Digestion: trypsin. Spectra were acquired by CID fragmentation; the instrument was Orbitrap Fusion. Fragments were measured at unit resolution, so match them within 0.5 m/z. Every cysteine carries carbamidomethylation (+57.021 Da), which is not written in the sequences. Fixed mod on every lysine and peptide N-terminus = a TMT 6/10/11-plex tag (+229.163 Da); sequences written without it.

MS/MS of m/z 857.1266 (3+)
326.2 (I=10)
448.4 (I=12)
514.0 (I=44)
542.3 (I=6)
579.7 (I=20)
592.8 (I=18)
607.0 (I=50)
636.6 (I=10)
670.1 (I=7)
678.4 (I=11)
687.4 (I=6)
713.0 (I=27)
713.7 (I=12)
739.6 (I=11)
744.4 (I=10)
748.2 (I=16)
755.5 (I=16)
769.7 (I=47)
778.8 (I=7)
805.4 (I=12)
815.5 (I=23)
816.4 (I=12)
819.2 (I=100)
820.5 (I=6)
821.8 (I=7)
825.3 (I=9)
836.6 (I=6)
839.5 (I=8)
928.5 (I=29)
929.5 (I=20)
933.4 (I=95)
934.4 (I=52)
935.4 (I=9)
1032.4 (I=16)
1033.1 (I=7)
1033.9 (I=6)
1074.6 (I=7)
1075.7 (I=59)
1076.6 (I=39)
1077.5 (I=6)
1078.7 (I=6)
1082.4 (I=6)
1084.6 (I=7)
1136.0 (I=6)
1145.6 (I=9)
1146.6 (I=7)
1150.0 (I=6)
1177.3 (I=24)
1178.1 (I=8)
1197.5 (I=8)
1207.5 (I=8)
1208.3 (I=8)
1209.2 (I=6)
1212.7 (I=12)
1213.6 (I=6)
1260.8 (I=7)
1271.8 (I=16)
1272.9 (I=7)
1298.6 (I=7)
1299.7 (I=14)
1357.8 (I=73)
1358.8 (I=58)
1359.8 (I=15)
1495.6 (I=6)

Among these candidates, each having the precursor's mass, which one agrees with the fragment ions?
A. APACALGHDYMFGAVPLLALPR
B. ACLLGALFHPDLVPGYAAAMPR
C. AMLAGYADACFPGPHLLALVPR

Option B: ACLLGALFHPDLVPGYAAAMPR. Tally of matched b and y ions: 2 for A, 19 for B and 2 for C.

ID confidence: 99%
Labelled peaks: 607.0 (b9^2) | 687.4 (b4) | 713.0 (b11^2) | 744.4 (b5) | 748.2 (y14^2) | 769.7 (b12^2) | 815.5 (b6) | 816.4 (b6 iso1) | 819.2 (b13^2) | 821.8 (y15^2) | 836.6 (y8) | 928.5 (b7) | 929.5 (b7 iso1) | 933.4 (y9) | 934.4 (y9 iso1) | 1032.4 (y10) | 1075.7 (b8) | 1076.6 (b8 iso1) | 1145.6 (y11) | 1146.6 (y11 iso1) | 1212.7 (b9) | 1213.6 (b9 iso1) | 1260.8 (y12) | 1357.8 (y13) | 1358.8 (y13 iso1)